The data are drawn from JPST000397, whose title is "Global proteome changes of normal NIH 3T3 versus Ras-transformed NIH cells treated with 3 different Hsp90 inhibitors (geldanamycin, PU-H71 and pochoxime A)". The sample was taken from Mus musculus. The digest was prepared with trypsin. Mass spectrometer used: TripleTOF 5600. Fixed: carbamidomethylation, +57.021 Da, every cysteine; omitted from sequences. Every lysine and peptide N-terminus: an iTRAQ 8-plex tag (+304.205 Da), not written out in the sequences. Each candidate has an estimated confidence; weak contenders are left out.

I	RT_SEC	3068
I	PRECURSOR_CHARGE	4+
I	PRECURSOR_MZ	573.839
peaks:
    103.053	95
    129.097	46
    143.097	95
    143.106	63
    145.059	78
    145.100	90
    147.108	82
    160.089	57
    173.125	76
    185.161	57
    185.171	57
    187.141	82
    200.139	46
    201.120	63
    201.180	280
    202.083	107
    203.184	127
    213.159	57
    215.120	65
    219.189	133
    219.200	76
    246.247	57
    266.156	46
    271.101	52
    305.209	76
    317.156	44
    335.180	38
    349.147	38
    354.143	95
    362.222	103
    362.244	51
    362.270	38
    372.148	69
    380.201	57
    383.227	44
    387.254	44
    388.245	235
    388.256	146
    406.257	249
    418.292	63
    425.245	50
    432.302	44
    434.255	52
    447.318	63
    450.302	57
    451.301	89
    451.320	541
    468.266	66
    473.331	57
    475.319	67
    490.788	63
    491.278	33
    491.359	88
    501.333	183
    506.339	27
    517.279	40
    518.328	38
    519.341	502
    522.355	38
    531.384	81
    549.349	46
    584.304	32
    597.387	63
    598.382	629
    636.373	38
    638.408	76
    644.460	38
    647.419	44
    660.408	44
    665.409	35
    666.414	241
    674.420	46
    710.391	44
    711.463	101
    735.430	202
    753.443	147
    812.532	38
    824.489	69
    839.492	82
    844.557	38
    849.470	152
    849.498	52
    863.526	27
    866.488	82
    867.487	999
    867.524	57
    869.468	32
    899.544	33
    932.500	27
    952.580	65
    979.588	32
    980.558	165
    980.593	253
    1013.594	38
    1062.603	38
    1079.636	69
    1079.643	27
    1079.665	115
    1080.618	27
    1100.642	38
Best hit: TLFSNIVLSGGSTLFK
Certainty: very high, 99%
Modified residues: only the fixed ones
Calculated mass: 2291.3350 Da
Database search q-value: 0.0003
Neutral mass: 2291.327 Da
Order not fixed by the main ion series: none
Peak assignments:
145.059: int SG
202.083: int SN
213.159: int IV
406.257: b(1)+
451.320: y(1)+
491.359: a(2)+
501.333: b(2)-H2O+
519.341: b(2)+
598.382: y(2)+
638.408: a(3)+
666.414: b(3)+
711.463: y(3)+
735.430: b(4)-H2O+
753.443: b(4)+
812.532: y(4)+
839.492: a(5)+
849.470: b(5)-H2O+
867.487: b(5)+
899.544: y(5)+
952.580: a(6)+
980.558: b(6)+
1013.594: y(7)+
1062.603: b(7)-NH3+
1079.643: b(7)+
1100.642: y(8)+